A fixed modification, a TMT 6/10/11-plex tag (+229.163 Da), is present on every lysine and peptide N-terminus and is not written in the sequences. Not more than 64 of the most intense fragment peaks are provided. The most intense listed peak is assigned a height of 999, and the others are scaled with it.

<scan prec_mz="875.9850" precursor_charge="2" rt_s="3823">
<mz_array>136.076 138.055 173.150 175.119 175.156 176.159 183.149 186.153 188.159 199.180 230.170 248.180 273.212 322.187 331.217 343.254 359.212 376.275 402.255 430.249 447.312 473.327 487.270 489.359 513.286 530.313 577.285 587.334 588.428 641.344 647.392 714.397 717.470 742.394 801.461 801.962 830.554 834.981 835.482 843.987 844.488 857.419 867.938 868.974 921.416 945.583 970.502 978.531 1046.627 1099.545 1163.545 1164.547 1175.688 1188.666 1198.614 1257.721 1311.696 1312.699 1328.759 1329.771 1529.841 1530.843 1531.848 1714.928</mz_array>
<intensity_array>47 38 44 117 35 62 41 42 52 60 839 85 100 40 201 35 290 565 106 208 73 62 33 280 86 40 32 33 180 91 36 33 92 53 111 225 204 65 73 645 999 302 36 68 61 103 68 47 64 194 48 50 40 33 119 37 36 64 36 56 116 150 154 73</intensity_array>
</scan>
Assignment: EAM[Oxidation]QTDLEVLK (99%)
Mods: oxidation on M3
Theoretical neutral mass: 1749.9588 Da
Mass error: -1.9 ppm
Share of listed intensity explained: 72%
Backbone bonds with an ion: 10 of 10
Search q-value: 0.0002
Protein: Bruchpilot, isoform N (brp, A0ACD4DAP6)
Location: 1321-1331
Precursor neutral mass: 1749.955 Da
Identified fragments: cleaved tag = 230.170; a1 = 331.217; b1 = 359.212; y1 = 376.275; a2 = 402.255; b2 = 430.249; y2 = 489.359; b3-CH4SO = 513.286; b3 = 577.285; y3 = 588.428; b4-CH4SO = 641.344; y4 = 717.470; b5-CH4SO = 742.394; y5 = 830.554; precursor-CH4SO 2+ = 843.987; precursor-CH4SO 2+ isotope = 844.488; b6-CH4SO = 857.419; b6 = 921.416; y6 = 945.583; b7-CH4SO = 970.502; y7 = 1046.627; b8-CH4SO = 1099.545; b8 = 1163.545; b8 isotope = 1164.547; b9-CH4SO = 1198.614; y9-CH4SO = 1257.721; b10-CH4SO = 1311.696; y10-CH4SO = 1328.759; y10-CH4SO isotope = 1329.771

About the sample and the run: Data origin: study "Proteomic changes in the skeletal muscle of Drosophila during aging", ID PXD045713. Material from Drosophila melanogaster was analysed. Proteins were subjected to digestion with trypsin. Peptides were fragmented with HCD and the spectra were recorded on Orbitrap Fusion.